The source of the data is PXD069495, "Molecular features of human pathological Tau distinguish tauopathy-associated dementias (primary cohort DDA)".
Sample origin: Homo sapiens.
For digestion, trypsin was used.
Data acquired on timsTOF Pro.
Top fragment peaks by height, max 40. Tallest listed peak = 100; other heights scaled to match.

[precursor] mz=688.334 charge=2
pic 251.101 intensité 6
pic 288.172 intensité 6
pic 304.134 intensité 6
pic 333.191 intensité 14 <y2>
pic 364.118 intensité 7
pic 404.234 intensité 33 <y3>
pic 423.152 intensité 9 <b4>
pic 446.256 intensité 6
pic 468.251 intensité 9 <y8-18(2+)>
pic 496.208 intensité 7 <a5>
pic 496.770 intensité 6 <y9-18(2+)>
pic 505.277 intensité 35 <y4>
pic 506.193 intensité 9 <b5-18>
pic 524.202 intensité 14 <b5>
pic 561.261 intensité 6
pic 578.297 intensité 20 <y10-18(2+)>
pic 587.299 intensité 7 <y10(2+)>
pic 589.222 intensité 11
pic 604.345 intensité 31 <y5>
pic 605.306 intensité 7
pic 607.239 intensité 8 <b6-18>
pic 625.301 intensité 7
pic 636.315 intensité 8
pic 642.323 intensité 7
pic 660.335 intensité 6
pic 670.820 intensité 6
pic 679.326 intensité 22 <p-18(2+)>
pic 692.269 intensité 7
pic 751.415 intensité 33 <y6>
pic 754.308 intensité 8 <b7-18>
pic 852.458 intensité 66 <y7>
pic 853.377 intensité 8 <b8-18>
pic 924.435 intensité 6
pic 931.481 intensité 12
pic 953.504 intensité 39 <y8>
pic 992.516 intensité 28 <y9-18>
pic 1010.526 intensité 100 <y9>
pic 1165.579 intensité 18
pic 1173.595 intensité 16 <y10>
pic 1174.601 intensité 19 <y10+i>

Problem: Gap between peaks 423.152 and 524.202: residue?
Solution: A residue mass of 101.048, that of threonine (T), matches the observed gap of 101.050.

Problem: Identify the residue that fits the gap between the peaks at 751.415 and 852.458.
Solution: With a residue mass of 101.048, threonine (T) matches the gap of 101.043.

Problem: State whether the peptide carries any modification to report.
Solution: Modifications to report: none.

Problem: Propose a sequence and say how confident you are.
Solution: SDYGTTFVTAWK - 99%

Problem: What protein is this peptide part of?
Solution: Late secretory pathway protein AVL9 homolog (AVL9, Q8NBF6), residues 530 to 541.

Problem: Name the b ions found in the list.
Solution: b4 and b5.

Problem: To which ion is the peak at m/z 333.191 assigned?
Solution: m/z 333.191 corresponds to y2, i.e. the last 2 residues (WK), charge 1+.

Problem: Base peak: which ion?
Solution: The annotation at m/z 1010.526 is y9, which stands for the last 9 residues (GTTFVTAWK), charge 1+.